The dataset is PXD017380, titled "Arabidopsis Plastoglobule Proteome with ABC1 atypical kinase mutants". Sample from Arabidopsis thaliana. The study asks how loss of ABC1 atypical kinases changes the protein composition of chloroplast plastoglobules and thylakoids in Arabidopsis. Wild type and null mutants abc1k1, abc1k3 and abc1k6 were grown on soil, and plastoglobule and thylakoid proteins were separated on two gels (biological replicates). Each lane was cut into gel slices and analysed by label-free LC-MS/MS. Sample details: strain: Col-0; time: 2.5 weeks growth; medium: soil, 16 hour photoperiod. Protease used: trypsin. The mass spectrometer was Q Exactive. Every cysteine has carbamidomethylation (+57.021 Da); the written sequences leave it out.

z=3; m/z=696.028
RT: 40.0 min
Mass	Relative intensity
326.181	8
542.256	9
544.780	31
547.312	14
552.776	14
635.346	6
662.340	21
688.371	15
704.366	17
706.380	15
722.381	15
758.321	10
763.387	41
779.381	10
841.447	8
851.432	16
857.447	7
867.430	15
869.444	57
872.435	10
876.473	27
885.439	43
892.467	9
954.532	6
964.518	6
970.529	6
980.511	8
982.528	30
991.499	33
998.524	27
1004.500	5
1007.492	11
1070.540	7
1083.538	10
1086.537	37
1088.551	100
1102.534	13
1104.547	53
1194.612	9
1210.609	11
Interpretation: no reliable match
Neutral mass: 2085.062 Da